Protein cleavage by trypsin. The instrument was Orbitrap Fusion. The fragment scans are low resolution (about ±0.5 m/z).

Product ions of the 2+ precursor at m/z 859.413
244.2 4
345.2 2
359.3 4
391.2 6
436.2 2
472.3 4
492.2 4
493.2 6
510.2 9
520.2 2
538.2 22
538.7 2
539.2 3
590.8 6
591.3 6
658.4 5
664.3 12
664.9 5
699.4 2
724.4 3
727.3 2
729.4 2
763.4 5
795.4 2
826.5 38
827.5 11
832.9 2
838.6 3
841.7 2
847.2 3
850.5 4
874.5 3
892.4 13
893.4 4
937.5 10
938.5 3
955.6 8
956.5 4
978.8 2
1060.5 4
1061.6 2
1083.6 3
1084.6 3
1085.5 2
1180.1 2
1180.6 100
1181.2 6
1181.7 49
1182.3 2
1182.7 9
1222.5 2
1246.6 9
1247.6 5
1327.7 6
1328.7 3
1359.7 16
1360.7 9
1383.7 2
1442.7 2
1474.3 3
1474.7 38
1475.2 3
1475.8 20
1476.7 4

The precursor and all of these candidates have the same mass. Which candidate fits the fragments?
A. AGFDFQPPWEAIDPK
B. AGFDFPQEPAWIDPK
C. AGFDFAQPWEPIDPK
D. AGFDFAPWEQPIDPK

Answer: B
Matched b and y ions per candidate: 16 for A, 22 for B, 14 for C and 16 for D.

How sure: high
Matched peaks: 244.2 -> y2, 359.3 -> y3, 391.2 -> b4, 472.3 -> y4, 510.2 -> a5, 520.2 -> b5-18, 538.2 -> b5, 590.8 -> y10(2+), 658.4 -> y5, 664.3 -> y11(2+), 729.4 -> y6, 763.4 -> b7, 795.4 -> y13(2+), 826.5 -> y7, 827.5 -> y7 13C, 850.5 -> p-18(2+), 874.5 -> b8-18, 892.4 -> b8, 893.4 -> b8 13C, 937.5 -> y8-18, 955.6 -> y8, 956.5 -> y8 13C, 1060.5 -> b10, 1061.6 -> b10 13C, 1083.6 -> y9, 1180.6 -> y10, 1246.6 -> b11, 1247.6 -> b11 13C, 1327.7 -> y11, 1328.7 -> y11 13C, 1359.7 -> b12, 1360.7 -> b12 13C, 1442.7 -> y12, 1474.7 -> b13